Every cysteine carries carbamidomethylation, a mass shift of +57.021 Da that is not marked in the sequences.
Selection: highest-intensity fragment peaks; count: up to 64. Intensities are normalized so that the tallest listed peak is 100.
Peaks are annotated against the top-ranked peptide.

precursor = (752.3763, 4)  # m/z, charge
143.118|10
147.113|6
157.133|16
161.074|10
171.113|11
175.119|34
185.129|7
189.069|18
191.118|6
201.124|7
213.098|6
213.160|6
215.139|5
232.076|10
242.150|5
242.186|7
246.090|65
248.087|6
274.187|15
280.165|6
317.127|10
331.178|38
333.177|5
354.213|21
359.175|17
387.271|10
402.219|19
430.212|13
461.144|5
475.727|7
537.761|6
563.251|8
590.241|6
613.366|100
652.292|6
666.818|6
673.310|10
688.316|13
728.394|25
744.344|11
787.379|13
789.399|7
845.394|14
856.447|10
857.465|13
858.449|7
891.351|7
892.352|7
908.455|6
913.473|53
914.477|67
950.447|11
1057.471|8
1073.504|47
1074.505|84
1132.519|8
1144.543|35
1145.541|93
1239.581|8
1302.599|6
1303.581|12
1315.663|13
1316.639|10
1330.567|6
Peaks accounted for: 147.113 = y1+ +K; 673.310 = y6+; 744.344 = y7+ +A; 845.394 = y8+ +T; 1302.599 = y12+; 185.129 = b2+ +AL; 688.316 = b6+; 787.379 = b7+ +V; 950.447 = b8+ +Y; 475.727 = b8++; 666.818 = b12-H2O++; 157.133 = a2+
Peptide: ALNDHHVYLEGTLLKPNM(+15.99)VTAGHACTK
Conf.: 0.90
Chemical formula: C130H208N38O40S2
Mass error: -3.0 ppm
Share of listed intensity explained: 11%
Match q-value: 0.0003
Protein's organism: Rattus norvegicus
Observed mass: 3005.476 Da
Likely co-fragmented peptide: GMGLACGQDPELVR (2+), giving 175.119 = y1+; 189.069 = b2+; 246.090 = b3+; 274.187 = y2+; 359.175 = b4+; 387.271 = y3+; 430.212 = b5+; 590.241 = b6+; 613.366 = y5+; 728.394 = y6+; 856.447 = y7+; 913.473 = y8+; 1073.504 = y9+; 1144.543 = y10+

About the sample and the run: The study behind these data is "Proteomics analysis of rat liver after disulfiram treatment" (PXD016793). Taxonomy: Rattus norvegicus. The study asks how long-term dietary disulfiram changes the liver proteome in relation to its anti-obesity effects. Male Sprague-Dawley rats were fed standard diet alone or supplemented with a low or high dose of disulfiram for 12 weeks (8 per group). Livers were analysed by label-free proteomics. Conditions of this sample: strain: Sprague-Dawley; material: liver; treatment: none (standard diet alone); dose: 0 mg/kg body weight; medium: standard diet; time: 12 weeks. Proteins were cut into peptides with trypsin. Measured on Q Exactive (HCD).